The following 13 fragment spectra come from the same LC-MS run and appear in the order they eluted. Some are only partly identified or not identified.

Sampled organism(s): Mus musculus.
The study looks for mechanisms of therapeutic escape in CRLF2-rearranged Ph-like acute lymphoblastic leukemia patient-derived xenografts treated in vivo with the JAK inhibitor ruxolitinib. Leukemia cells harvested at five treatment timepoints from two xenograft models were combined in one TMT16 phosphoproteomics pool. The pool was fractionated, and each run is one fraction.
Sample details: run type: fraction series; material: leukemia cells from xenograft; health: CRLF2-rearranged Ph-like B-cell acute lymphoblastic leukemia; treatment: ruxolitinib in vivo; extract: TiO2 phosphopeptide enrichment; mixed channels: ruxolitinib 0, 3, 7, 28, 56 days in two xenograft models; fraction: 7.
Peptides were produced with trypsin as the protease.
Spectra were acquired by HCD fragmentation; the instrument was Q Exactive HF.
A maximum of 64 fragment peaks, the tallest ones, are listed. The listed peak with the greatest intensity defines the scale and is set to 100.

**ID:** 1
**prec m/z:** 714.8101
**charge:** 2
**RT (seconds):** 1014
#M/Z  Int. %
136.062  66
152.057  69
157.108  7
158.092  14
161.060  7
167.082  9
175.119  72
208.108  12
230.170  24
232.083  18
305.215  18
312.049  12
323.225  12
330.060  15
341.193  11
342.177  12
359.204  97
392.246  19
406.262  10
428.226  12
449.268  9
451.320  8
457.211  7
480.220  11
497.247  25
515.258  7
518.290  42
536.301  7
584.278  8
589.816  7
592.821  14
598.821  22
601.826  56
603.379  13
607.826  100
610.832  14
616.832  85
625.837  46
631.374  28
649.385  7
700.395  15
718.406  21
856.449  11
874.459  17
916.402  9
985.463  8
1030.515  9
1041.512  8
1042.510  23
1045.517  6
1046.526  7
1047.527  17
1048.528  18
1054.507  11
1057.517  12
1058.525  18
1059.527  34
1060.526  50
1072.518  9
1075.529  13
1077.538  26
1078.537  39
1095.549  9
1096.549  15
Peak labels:
175.119 → y1
359.204 → y3
392.246 → b1
449.268 → b2
536.301 → b3
649.385 → b4
157.108 → y1-H2O
158.092 → y1-NH3
341.193 → y3-H2O
342.177 → y3-NH3
428.226 → y4-H3PO4
515.258 → y5-H3PO4
518.290 → b3-H2O
631.374 → b4-H2O
718.406 → b5-H3PO4
305.215 → cleaved tag
Sequence: (tmtpro)-SGSIS(ph)SS(ph)PSR [90%]
Monoisotopic mass: 1427.6019 Da
Order taken from the database: S5-S7, P8-S9

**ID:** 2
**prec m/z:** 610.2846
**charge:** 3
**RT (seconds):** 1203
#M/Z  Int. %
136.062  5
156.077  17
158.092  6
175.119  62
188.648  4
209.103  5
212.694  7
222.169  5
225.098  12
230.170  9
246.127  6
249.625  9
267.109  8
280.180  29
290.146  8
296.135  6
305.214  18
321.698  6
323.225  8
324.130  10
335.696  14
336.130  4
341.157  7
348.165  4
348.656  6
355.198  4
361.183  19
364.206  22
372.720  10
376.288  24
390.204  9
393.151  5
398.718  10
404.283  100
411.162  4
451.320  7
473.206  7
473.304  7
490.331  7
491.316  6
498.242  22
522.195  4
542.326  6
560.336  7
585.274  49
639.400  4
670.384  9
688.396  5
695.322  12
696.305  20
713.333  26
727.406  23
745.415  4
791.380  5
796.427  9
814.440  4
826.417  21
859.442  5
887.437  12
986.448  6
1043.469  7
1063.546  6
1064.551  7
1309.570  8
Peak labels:
175.119 → y1
290.146 → y2
361.183 → y3
498.242 → y4
249.625 → y4^2+
585.274 → y5
713.333 → y6
826.417 → y7
986.448 → y8
1043.469 → y9
404.283 → b1
491.316 → b2
158.092 → y1-NH3
695.322 → y6-H2O
696.305 → y6-NH3
348.165 → y6-H2O^2+
348.656 → y6-NH3^2+
473.304 → b2-H2O
560.336 → b3-H3PO4
688.396 → b4-H3PO4
745.415 → b5-H3PO4
376.288 → a1
209.103 → HA internal
225.098 → SH internal
296.135 → SHA internal
324.130 → HAD internal
411.162 → SHAD internal
305.214 → cleaved tag
Sequence: (tmtpro)-VSS(ph)QGC(cam)LQSHADR [95%]
Monoisotopic mass: 1827.8260 Da
Order taken from the database: S3-Q4

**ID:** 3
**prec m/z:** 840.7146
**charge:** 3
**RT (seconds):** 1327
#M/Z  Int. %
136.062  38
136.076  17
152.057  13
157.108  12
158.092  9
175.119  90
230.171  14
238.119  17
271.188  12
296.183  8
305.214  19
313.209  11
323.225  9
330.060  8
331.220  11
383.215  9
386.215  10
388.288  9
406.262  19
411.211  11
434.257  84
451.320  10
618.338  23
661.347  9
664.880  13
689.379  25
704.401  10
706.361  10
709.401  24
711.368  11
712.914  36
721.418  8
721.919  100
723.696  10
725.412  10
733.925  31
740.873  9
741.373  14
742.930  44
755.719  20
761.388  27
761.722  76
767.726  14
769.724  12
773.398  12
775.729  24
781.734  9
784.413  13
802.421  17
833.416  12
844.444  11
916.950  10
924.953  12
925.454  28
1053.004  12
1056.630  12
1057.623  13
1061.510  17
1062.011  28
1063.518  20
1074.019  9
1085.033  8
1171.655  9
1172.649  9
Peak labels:
175.119 → y1
331.220 → y2
434.257 → b1
618.338 → b3
689.379 → b4
706.361 → b10^2+
157.108 → y1-H2O
158.092 → y1-NH3
313.209 → y2-H2O
661.347 → y5-NH3
844.444 → y7-H3PO4
740.873 → b11-H3PO4^2+
406.262 → a1
136.076 → Y immonium
305.214 → cleaved tag
741.373 → b11-H3PO4^2+ isotope
Sequence: (tmtpro)-EPSAYQSSTRS(ph)PS(ph)PYSRR [45%]; alternatively (tmtpro)-EPSAYQSSTRS(ph)PSPYS(ph)RR [15%]
The doubt is over which residue is modified.

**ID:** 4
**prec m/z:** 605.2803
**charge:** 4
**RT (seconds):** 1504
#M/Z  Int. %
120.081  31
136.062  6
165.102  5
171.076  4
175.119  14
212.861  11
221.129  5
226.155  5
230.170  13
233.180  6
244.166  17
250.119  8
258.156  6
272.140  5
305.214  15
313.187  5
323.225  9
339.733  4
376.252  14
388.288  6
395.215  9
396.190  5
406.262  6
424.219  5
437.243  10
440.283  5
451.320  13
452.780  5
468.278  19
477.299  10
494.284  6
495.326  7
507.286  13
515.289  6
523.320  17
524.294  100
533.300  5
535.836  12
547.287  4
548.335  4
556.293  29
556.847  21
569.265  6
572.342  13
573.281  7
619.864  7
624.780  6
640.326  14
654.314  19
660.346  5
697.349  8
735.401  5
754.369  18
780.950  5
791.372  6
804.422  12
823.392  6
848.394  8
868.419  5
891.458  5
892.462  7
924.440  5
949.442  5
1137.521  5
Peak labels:
175.119 → y1
468.278 → b1
640.326 → b3
697.349 → b4
754.369 → b5
258.156 → y2-CH4SO
395.215 → y3-CH4SO
494.284 → y4-CH4SO
654.314 → y5-CH4SO
791.372 → y6-CH4SO
848.394 → y7-CH4SO
949.442 → y8-CH4SO
1137.521 → y10-CH4SO
507.286 → b2-H2O
823.392 → b6-H2O
924.440 → b7-H2O
440.283 → a1
120.081 → F immonium
305.214 → cleaved tag
Sequence: (tmtpro)-YGDGGSTFQSTTGHC(cam)VHM(ox)R [90%]
Monoisotopic mass: 2417.0813 Da
Order taken from the database: G2-D3, S6-M18

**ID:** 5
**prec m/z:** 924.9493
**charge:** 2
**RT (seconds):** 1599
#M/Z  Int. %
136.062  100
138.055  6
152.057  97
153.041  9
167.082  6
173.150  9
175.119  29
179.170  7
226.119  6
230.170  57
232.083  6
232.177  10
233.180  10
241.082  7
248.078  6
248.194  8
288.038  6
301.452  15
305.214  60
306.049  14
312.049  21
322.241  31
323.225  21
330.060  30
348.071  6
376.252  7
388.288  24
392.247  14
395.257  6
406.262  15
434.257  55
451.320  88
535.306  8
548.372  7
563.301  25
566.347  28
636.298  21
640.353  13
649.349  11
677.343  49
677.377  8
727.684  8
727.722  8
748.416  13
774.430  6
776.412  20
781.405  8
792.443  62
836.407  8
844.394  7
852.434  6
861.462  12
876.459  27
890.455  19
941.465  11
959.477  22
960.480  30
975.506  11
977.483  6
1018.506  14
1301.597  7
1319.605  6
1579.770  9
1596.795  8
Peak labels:
451.320 → y1
566.347 → y2
792.443 → y4
434.257 → b1
563.301 → b2
677.343 → b3
776.412 → b4
890.455 → b5
677.377 → y3-H2O
774.430 → y4-H2O
861.462 → y5-H3PO4
975.506 → y6-H3PO4
959.477 → b6-H3PO4
406.262 → a1
535.306 → a2
649.349 → a3
748.416 → a4
305.214 → cleaved tag
Sequence: (tmtpro)-EENVNS(ph)PEDK(tmtpro) [99%]
Monoisotopic mass: 1847.8799 Da
Order taken from the database: P7-E8

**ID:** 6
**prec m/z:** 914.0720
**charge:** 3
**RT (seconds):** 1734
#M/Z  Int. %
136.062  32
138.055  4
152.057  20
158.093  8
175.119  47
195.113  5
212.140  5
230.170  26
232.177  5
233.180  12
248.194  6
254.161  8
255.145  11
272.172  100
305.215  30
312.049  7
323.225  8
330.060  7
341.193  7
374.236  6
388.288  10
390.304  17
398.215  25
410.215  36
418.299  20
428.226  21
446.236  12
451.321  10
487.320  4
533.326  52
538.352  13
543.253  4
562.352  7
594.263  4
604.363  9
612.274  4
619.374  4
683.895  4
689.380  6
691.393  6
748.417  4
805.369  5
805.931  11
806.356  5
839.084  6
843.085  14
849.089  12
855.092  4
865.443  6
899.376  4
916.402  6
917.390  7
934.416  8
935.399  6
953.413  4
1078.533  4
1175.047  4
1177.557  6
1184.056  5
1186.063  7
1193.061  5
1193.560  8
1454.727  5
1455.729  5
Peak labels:
175.119 → y1
272.172 → y2
418.299 → b1
533.326 → b2
604.363 → b3
691.393 → b4
562.352 → b5^2+
619.374 → b6^2+
683.895 → b7^2+
748.417 → b8^2+
805.931 → b9^2+
158.093 → y1-NH3
254.161 → y2-H2O
255.145 → y2-NH3
341.193 → y3-H3PO4
428.226 → y4-H3PO4
390.304 → a1
305.215 → cleaved tag
Sequence: (tmtpro)-IDASK(tmtpro)NEEDEGHS(ph)NSS(ph)PR [95%]
Monoisotopic mass: 2739.2035 Da
Order taken from the database: E10-S16

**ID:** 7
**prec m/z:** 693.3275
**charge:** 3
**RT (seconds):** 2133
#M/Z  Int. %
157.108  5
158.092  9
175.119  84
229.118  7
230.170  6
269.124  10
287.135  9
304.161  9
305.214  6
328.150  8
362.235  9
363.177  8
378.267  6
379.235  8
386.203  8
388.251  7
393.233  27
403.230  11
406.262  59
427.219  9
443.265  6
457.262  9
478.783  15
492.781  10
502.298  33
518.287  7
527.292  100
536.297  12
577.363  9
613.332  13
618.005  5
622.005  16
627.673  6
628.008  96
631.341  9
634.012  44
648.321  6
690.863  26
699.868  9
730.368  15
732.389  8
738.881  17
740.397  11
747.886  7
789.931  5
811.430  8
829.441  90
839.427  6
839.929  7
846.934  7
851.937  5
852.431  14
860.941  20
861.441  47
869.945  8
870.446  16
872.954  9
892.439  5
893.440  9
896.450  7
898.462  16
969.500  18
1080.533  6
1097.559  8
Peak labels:
175.119 → y1
304.161 → y2
403.230 → y3
502.298 → y4
631.341 → y5
732.389 → y6
829.441 → y7
406.262 → b1
157.108 → y1-H2O
158.092 → y1-NH3
287.135 → y2-NH3
386.203 → y3-NH3
613.332 → y5-H2O
811.430 → y7-H2O
898.462 → y8-H3PO4
969.500 → y9-H3PO4
1097.559 → y10-H3PO4
393.233 → b5-H3PO4^2+
457.262 → b6-H3PO4^2+
492.781 → b7-H3PO4^2+
378.267 → a1
229.118 → EV internal
328.150 → PTE internal
427.219 → PTEV internal
305.214 → cleaved tag
Sequence: (tmtpro)-TPGS(ph)RQAS(ph)PTEVVER [60%]; alternatively (tmtpro)-T(ph)PGSRQAS(ph)PTEVVER [40%]
The doubt is over which residue is modified.

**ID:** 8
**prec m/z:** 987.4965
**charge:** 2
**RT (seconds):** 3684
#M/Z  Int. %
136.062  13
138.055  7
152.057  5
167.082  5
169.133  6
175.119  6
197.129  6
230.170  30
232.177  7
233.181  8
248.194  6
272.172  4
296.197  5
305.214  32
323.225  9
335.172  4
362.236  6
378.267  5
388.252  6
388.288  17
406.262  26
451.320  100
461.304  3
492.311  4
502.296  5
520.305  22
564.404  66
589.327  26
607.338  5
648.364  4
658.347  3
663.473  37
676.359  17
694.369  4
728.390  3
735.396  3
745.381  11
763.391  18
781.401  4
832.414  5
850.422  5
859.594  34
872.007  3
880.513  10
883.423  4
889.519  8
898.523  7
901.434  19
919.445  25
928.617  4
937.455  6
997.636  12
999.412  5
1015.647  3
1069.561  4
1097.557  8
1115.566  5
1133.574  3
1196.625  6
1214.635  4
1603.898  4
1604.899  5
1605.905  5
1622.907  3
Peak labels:
451.320 → y1
564.404 → y2
663.473 → y3
859.594 → y5
406.262 → b1
520.305 → b2
607.338 → b3
694.369 → b4
928.617 → y6-H3PO4
1015.647 → y7-H3PO4
502.296 → b2-H2O
589.327 → b3-H2O
676.359 → b4-H2O
763.391 → b5-H3PO4
850.422 → b6-H3PO4
378.267 → a1
492.311 → a2
169.133 → PV-CO internal
197.129 → PV internal
296.197 → PVV internal
305.214 → cleaved tag
Sequence: (tmtpro)-TNSSS(ph)SS(ph)PVVLK(tmtpro) [55%]; alternatively (tmtpro)-TNSSSS(ph)S(ph)PVVLK(tmtpro) [40%]
The doubt is over which residue is modified.

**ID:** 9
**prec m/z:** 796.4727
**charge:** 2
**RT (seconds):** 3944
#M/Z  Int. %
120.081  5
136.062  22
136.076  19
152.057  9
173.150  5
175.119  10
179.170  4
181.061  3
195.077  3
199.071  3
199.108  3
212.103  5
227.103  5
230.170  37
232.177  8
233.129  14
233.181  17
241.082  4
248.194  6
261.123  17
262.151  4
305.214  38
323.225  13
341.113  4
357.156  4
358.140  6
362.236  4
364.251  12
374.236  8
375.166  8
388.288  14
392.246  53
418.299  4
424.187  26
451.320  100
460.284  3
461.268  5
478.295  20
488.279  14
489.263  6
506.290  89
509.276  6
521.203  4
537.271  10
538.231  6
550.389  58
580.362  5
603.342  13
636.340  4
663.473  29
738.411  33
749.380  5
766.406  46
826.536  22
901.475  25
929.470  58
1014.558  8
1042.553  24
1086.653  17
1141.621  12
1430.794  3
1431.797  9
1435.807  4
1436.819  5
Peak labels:
451.320 → y1
550.389 → y2
663.473 → y3
826.536 → y4
1086.653 → y6
392.246 → b1
506.290 → b2
603.342 → b3
766.406 → b4
929.470 → b5
1042.553 → b6
1141.621 → b7
488.279 → b2-H2O
489.263 → b2-NH3
749.380 → b4-NH3
364.251 → a1
478.295 → a2
738.411 → a4
901.475 → a5
1014.558 → a6
212.103 → NP internal
233.129 → PY-CO internal
261.123 → PY internal
375.166 → NPY internal
424.187 → PYY internal
537.271 → PYYI internal
538.231 → NPYY internal
636.340 → PYYIV internal
136.076 → Y immonium
305.214 → cleaved tag
Sequence: (tmtpro)-SNPYYIVK(tmtpro) [99%]
Monoisotopic mass: 1590.9267 Da
Order taken from the database: none

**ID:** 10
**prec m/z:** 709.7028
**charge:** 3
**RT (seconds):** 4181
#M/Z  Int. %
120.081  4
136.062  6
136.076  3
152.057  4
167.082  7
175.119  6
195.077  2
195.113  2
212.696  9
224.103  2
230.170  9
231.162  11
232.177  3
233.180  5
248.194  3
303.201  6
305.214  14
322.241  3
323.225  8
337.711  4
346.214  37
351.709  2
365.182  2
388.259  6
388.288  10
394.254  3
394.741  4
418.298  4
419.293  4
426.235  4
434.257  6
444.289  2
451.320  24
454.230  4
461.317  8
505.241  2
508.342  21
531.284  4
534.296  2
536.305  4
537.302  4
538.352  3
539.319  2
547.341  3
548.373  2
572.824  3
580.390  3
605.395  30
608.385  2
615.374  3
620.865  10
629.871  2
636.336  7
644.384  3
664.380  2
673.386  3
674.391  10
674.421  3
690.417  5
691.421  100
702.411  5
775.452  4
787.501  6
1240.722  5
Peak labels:
451.320 → y1
508.342 → y2
605.395 → y3
303.201 → y3^2+
461.317 → b1
231.162 → b1^2+
608.385 → b2
674.421 → y4-H3PO4
337.711 → y4-H3PO4^2+
787.501 → y5-H3PO4
394.254 → y5-H3PO4^2+
1240.722 → y10-H3PO4
620.865 → y10-H3PO4^2+
691.421 → b3-H3PO4
346.214 → b3-H3PO4^2+
394.741 → b4-H3PO4^2+
537.302 → b7-H3PO4^2+
572.824 → b8-H3PO4^2+
580.390 → a2
195.113 → PP internal
454.230 → PPSTA internal
120.081 → F immonium
305.214 → cleaved tag
Sequence: (tmtpro)-RFT(ph)PPSTALS(ph)PGK(tmtpro) [99%]
Monoisotopic mass: 2126.0824 Da
Order taken from the database: T3-S10

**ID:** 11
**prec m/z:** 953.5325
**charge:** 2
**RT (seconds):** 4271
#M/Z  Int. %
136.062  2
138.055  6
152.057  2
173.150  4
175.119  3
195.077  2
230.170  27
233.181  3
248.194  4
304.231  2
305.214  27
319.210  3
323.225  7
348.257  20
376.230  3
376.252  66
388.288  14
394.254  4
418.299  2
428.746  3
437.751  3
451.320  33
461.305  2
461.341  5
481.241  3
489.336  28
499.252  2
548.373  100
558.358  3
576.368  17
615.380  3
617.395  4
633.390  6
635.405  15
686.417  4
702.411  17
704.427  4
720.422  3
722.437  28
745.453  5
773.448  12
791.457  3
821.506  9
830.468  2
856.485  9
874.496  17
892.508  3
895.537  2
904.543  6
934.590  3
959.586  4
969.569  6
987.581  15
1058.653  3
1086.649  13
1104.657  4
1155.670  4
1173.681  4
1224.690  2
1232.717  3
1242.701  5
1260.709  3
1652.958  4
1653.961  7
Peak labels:
451.320 → y1
548.373 → y2
635.405 → y3
722.437 → y4
821.506 → y5
934.590 → y6
376.252 → b1
489.336 → b2
576.368 → b3
633.390 → b4
720.422 → b5
791.457 → b6
617.395 → y3-H2O
704.427 → y4-H2O
1232.717 → y10-H3PO4
558.358 → b3-H2O
615.380 → b4-H2O
702.411 → b5-H2O
773.448 → b6-H2O
874.496 → b7-H3PO4
987.581 → b8-H3PO4
1086.649 → b9-H3PO4
1173.681 → b10-H3PO4
1260.709 → b11-H3PO4
348.257 → a1
461.341 → a2
904.543 → precursor-H3PO4^2+
305.214 → cleaved tag
Sequence: (tmtpro)-ALSGSAT(ph)LVSSPK(tmtpro) [98%]
Monoisotopic mass: 1905.0469 Da
Order taken from the database: none

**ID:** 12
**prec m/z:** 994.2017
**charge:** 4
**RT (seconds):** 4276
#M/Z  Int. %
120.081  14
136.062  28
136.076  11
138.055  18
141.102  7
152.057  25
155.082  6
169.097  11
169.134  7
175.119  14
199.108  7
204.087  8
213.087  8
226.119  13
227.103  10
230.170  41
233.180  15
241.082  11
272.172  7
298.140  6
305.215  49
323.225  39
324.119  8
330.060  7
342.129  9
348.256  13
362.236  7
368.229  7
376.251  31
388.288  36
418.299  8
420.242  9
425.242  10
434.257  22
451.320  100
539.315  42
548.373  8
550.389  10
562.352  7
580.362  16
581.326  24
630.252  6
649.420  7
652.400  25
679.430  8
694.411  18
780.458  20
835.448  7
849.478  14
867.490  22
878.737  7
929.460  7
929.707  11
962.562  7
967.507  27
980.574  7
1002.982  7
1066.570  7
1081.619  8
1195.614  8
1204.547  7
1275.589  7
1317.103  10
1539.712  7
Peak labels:
451.320 → y1
580.362 → y2
1204.547 → y7
376.251 → b1
539.315 → b2
652.400 → b3
780.458 → b4
867.490 → b5
980.574 → b6
1081.619 → b7
562.352 → y2-H2O
835.448 → y5-H3PO4
849.478 → b5-H2O
962.562 → b6-H2O
348.256 → a1
136.076 → Y immonium
305.215 → cleaved tag
Sequence: (tmtpro)-AYLQSITPQGYS(ph)DSEERESM(ox)PRDGES(ph)EK(tmtpro) [20%]; alternatively (tmtpro)-AYLQSITPQGYSDSEERES(ph)M(ox)PRDGES(ph)EK(tmtpro) [15%]; alternatively (tmtpro)-AYLQSITPQGYSDS(ph)EERESM(ox)PRDGES(ph)EK(tmtpro) [15%]; alternatively (tmtpro)-AYLQSITPQGY(ph)SDSEERESM(ox)PRDGES(ph)EK(tmtpro) [15%]
The doubt is over which residue is modified.

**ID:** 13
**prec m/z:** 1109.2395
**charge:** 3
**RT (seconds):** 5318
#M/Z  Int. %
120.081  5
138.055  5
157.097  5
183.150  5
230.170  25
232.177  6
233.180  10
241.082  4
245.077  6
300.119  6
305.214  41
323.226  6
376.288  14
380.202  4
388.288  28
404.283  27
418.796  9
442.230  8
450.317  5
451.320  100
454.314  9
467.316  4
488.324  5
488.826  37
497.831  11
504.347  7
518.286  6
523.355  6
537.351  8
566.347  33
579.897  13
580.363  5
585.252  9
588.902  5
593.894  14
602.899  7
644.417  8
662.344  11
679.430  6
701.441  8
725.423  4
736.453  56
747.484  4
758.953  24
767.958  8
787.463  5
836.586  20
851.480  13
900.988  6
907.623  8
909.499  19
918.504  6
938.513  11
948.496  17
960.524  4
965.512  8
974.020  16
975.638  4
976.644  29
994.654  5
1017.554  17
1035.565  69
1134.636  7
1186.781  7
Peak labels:
451.320 → y1
566.347 → y2
679.430 → y3
736.453 → y4
851.480 → y5
938.513 → y6
1035.565 → y7
518.286 → y7^2+
1134.636 → y8
404.283 → b1
836.586 → b2
418.796 → b2^2+
907.623 → b3
454.314 → b3^2+
1017.554 → y7-H2O
976.644 → b4-H3PO4
488.826 → b4-H3PO4^2+
537.351 → b5-H3PO4^2+
1186.781 → b6-H3PO4
593.894 → b6-H3PO4^2+
644.417 → b7-H3PO4^2+
701.441 → b8-H3PO4^2+
758.953 → b9-H3PO4^2+
787.463 → b10-H3PO4^2+
909.499 → b12-H3PO4^2+
974.020 → b13-H3PO4^2+
376.288 → a1
245.077 → ED internal
300.119 → PSD internal
504.347 → K(tmtpro)A internal
585.252 → PSDGLD internal
120.081 → F immonium
305.214 → cleaved tag
Sequence: (tmtpro)-VK(tmtpro)AS(ph)PITNDGEDEFVPSDGLDK(tmtpro) [98%]
Monoisotopic mass: 3324.6948 Da
Order taken from the database: S4-F14